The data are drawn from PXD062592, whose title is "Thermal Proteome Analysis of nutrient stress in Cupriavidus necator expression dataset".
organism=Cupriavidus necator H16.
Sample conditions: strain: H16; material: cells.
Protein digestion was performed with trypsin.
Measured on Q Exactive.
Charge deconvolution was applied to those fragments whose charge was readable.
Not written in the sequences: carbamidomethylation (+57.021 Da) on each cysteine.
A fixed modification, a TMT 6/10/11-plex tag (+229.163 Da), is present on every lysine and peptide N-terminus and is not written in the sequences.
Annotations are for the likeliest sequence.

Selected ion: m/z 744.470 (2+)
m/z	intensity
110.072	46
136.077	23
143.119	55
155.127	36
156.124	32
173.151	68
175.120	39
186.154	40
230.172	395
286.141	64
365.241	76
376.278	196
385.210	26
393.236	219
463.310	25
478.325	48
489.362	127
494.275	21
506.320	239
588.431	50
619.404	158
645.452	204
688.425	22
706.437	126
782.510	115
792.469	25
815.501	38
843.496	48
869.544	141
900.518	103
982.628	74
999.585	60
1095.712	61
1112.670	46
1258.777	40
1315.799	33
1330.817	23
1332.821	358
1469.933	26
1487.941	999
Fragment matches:
| m/z | ion |
|---|---|
| 376.278 | y1 |
| 489.362 | y2 |
| 588.431 | y3 |
| 645.452 | y4 |
| 782.510 | y5 |
| 869.544 | y6 |
| 982.628 | y7 |
| 1095.712 | y8 |
| 393.236 | b1 |
| 506.320 | b2 |
| 619.404 | b3 |
| 706.437 | b4 |
| 843.496 | b5 |
| 900.518 | b6 |
| 999.585 | b7 |
| 1112.670 | b8 |
| 688.425 | b4-H2O |
| 365.241 | a1 |
| 478.325 | a2 |
| 815.501 | a5 |
| 1487.941 | precursor |
| 110.072 | immonium H |
| 136.077 | immonium Y |
| 230.172 | whole tag |
Hits:
  YLLSHGVLK | 99%
Modified residues: only the fixed ones; Elemental formula: C65[13C]8H120N14[15N]2O16; Intensity explained: 80%; Bond coverage: 8 of 8; Neutral mass: 1486.925 Da